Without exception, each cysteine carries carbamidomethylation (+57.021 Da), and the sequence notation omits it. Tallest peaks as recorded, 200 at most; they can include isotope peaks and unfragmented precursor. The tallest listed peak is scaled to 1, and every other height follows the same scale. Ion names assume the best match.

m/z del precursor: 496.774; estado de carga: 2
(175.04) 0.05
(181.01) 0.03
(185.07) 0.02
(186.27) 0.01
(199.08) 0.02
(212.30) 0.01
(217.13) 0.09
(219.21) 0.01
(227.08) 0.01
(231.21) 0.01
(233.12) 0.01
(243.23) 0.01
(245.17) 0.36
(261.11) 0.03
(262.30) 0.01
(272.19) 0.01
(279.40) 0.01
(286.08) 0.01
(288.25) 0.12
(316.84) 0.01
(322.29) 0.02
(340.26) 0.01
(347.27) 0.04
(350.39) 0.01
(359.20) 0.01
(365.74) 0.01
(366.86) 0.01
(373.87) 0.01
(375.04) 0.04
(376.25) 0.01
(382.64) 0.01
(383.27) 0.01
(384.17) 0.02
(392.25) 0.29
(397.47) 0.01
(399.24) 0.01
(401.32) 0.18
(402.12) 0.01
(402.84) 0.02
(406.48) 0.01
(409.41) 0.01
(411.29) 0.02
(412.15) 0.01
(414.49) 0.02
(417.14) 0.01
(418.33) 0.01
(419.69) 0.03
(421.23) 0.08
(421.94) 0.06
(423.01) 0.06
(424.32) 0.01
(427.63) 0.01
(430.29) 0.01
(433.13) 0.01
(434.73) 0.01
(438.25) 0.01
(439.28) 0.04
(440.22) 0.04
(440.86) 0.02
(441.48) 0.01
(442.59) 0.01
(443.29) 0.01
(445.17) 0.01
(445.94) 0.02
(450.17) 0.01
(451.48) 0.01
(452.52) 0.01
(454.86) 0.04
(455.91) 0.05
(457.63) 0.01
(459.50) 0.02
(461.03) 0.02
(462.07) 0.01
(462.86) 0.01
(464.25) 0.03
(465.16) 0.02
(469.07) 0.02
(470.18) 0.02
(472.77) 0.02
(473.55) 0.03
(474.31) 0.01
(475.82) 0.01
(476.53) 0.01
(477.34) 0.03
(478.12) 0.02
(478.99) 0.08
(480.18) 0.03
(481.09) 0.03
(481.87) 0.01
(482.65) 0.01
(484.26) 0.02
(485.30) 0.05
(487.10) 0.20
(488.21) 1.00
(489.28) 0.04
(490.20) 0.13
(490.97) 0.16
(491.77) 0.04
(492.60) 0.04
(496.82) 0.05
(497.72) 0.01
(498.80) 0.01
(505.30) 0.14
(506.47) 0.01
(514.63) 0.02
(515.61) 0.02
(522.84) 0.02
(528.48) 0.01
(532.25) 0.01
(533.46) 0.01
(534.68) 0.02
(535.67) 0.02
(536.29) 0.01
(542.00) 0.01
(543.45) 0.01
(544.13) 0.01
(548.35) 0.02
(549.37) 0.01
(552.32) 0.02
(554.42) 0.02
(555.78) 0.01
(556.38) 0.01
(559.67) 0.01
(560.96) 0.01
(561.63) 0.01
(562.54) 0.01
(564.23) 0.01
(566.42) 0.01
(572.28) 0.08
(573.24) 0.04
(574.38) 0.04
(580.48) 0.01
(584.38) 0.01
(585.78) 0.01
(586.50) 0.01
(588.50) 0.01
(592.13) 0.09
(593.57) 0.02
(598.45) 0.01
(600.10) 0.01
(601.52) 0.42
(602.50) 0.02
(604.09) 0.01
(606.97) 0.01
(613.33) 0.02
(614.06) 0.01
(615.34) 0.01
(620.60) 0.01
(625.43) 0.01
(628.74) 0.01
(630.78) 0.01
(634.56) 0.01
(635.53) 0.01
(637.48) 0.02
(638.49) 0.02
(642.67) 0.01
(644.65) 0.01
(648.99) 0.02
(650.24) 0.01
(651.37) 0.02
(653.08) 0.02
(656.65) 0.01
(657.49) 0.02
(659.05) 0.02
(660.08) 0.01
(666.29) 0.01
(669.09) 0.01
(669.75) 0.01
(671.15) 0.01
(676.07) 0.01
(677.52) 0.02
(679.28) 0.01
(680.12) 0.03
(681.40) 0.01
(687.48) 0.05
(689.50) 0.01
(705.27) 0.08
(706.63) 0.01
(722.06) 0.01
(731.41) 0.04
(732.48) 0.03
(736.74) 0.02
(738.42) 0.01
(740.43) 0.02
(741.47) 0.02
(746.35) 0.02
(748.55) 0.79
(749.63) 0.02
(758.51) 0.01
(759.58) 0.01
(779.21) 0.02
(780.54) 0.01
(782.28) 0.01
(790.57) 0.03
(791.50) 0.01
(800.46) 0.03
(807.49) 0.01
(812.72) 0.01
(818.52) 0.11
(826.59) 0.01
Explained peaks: a2 217.13, b2 245.17, y2 288.25, b3 392.25, y3 401.32, y3 isotope 402.12, b4 505.30, b4 isotope 506.47, b5-18 574.38, y5 601.52, y5 isotope 602.50, b6-18 687.48, y6 748.55, y6 isotope 749.63, b7-18 800.46, b7 818.52
Best hit: DEFLSLLR, 0.99
Elemental formula: C45H73N11O14 | Precursor neutral mass: 991.533 Da | Order not fixed by the main ion series: D1-E2

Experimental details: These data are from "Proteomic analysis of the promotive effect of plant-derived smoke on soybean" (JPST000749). The protease used was trypsin. Measurements were performed with LTQ Orbitrap as the instrument. The fragment scans are low resolution (about ±0.5 m/z).